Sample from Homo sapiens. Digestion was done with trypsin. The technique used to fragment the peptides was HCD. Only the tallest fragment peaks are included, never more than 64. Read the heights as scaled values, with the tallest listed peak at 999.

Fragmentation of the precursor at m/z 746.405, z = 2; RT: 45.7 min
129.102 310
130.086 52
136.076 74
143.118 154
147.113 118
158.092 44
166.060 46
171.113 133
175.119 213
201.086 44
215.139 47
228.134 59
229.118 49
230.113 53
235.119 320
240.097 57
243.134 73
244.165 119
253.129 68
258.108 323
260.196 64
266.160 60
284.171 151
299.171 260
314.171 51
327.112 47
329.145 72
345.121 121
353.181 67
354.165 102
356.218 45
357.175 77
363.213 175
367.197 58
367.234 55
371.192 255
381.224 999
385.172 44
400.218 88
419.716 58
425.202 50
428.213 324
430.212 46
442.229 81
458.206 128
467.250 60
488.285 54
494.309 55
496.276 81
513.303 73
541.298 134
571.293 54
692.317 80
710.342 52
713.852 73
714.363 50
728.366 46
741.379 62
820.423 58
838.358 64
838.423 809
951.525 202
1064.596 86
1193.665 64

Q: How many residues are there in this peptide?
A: 13 residues long.

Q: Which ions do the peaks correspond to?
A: y3 = 381.224, y7 = 838.423, b4 = 428.213, int(QE) = 258.108, int(PH) = 235.119, y1-H2O = 129.102, b3 = 299.171, y6 2+ = 371.192, y3-H2O = 363.213, a2 = 143.118, y2 = 284.171, b5 = 541.298, b2 = 171.113, int(LPSC[+57.0215]) = 458.206, int(PSC[+57.0215]) = 345.121, y1 = 147.113, a4 = 400.218, y9 = 1064.596, int(PSC[+57.0215]IPH) = 692.317, int(VQE) = 357.175, int(EL) = 243.134, a5 = 513.303, y8-H2O 2+ = 467.250, y2-H2O = 266.160, int(VQ) = 228.134, y7 2+ = 419.716, int(QE-H2O) = 240.097, y4 = 494.309, int(QE-CO) = 230.113, y1-NH3 = 130.086, int(EL-CO) = 215.139, int(PSC[+57.0215]-H2O) = 327.112, int(ELL) = 356.218

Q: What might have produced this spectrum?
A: AVQELLPSC[+57.0215]IPHK 99%